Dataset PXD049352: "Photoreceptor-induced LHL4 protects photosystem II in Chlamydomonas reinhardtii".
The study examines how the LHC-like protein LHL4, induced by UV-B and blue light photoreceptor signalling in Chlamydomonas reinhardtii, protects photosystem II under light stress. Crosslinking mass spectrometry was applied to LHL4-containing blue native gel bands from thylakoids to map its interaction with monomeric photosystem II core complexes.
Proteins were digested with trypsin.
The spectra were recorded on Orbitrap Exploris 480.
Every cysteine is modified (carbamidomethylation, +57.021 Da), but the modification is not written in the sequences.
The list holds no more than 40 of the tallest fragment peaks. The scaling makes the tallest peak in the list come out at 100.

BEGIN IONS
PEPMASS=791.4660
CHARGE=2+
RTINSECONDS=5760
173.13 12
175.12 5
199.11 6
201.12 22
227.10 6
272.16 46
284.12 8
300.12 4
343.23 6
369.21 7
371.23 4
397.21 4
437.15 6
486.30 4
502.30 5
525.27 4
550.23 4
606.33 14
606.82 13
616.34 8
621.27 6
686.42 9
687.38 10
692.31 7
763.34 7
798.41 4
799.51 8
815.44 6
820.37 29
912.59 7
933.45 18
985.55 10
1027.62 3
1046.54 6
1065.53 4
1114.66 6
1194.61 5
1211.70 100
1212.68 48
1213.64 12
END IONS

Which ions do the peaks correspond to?
175.12 (y1+); 486.30 (y4+); 686.42 (y6+); 799.51 (y7+); 912.59 (y8+); 1027.62 (y9+); 1114.66 (y10+); 1211.70 (y11+); 201.12 (b2+); 272.16 (b3+); 371.23 (b4+); 173.13 (a2+); 343.23 (a4+); 300.12 (internal PSD)

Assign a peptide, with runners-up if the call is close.
- SLAVPSDILTVTLPR	0.99

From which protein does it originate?
Uncharacterized protein (CHLRE_02g095148v5, A0A2K3E1X4), residues 241 to 255.

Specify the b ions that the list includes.
b2, b3 and b4.

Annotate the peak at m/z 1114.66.
For m/z 1114.66, the assignment is y10+: the last 10 residues (SDILTVTLPR), charge 1+.